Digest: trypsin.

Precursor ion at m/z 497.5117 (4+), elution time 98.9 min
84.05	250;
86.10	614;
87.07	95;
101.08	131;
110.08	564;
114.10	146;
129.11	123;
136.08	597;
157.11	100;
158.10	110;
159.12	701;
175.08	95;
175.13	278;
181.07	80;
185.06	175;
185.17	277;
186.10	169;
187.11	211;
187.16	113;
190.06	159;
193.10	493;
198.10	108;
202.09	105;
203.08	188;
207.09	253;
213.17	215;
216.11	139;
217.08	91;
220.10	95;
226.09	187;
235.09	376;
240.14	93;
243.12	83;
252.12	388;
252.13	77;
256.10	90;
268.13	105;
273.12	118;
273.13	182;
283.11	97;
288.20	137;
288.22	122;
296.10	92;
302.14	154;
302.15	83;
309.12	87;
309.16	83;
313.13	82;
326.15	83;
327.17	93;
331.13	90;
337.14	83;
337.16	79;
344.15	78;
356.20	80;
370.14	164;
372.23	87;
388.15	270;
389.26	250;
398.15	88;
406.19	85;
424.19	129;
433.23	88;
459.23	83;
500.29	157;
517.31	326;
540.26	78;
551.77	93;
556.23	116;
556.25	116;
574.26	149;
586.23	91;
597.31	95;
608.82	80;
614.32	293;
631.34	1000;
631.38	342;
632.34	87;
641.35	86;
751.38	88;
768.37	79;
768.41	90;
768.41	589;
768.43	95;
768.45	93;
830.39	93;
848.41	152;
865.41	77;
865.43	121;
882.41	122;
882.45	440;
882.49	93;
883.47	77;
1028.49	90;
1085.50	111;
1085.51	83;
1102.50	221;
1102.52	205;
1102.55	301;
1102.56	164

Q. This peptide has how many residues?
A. 18 amino acid residues.

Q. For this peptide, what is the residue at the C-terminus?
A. Arginine [R].

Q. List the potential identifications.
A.
  SVDSQGVVIGYNHNQTLR [0.99]

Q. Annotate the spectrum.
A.
ion	m/z
y2	288.20
y3	389.26
y4	517.31
y5	631.34
y6	768.41
y7	882.45
y9	1102.55
y9++	551.77
b3	302.14
b6	574.26
y1-H2O	157.11
y4-NH3	500.29
y5-NH3	614.32
y6-NH3	751.38
y7-NH3	865.43
y8-NH3	1028.49
y9-NH3	1085.51
b6-H2O	556.23
internal SQG	273.12
internal DSQG	388.15